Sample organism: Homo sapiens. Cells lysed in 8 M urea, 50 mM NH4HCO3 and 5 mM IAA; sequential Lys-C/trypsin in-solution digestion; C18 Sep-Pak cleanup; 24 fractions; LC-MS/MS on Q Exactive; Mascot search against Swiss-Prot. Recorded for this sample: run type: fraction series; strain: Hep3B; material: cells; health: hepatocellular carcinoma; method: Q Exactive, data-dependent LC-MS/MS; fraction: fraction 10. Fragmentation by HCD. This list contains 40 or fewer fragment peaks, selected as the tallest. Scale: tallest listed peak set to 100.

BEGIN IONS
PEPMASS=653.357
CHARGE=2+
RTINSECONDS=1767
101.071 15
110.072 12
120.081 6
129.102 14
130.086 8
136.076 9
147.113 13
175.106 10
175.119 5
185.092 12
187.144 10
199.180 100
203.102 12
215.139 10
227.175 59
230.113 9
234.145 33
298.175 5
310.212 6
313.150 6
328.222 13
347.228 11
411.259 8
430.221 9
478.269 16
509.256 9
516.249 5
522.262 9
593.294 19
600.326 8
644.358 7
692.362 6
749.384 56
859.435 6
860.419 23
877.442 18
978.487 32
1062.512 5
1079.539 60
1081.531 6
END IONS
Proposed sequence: LLTTQGVDMISK - 0.99
Modified residues: none | Bond coverage: 10 of 11 | Protein match: Cytoplasmic dynein 1 heavy chain 1 (DYNC1H1, Q14204) | Residues: 4331-4342 | Protein's organism: Homo sapiens | Stretches of unproven order: none
Interpreted peaks: 199.18 [a2], 1079.54 [y10], 227.18 [b2], 749.38 [y7], 234.15 [y2], 978.49 [y9], 860.42 [y8-NH3], 593.29 [y5], 877.44 [y8], 478.27 [y4], 101.07 [immonium Q], 129.10 [y1-H2O], 147.11 [y1], 328.22 [b3], 203.10 [internal TT], 185.09 [internal TT-H2O], 347.23 [y3], 175.11 [internal TT-CO], 215.14 [internal LT], 187.14 [internal LT-CO], 230.11 [internal TQ], 430.22 [y8-H2O++], 411.26 [b4-H2O], 130.09 [y1-NH3], 310.21 [b3-H2O], 859.44 [y8-H2O], 692.36 [y6], 1062.51 [y10-NH3]